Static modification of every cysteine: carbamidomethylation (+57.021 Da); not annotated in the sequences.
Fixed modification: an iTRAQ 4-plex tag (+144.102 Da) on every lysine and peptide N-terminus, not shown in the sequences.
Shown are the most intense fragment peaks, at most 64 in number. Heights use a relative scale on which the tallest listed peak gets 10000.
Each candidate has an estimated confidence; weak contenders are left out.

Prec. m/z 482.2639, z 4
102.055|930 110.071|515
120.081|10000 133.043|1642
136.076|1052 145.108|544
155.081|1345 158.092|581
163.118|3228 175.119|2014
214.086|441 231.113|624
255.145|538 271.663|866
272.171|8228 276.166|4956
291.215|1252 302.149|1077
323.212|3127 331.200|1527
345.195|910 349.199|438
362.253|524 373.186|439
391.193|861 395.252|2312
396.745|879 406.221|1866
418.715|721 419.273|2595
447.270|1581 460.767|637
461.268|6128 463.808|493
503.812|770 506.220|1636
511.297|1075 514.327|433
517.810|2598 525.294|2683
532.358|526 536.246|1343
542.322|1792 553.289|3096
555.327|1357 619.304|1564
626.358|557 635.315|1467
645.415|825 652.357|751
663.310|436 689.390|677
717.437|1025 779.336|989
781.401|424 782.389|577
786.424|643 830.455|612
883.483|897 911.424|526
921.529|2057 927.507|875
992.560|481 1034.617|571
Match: LKDFELLCLDDTR
How sure: good
Next best: none in contention
Mods: only the fixed ones | Elemental formula: C79[13C]6H140N20[15N]2O26S | Mass error: +4.8 ppm | Matched intensity: 43% | Bond coverage: 10 of 12 | Taxon: Mus musculus | Measured neutral mass: 1925.026 Da | Order not fixed by the main ion series: L1-D3
Fragment annotation: immonium F (120.081) | b5++ (461.268) | y2 (276.166) | b3++ (323.212) | b6++ (517.810) | b5 (921.529) | y1 (175.119) | immonium C(cam) (133.043) | y4 (506.220) | y5 (619.304) | y6 (779.336) | immonium E (102.055) | b4++ (396.745) | y3 (391.193) | b3 (645.415) | y1-NH3 (158.092) | b6 (1034.617) | intact tag (145.108) | y3-H2O (373.186)

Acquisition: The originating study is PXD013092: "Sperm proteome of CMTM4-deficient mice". In terms of species, the sample is from Mus musculus. The sample: material: sperm; itraq mix: Cmtm4 knockout and wild type. Proteins were subjected to digestion with trypsin. The peptides were measured on Q Exactive.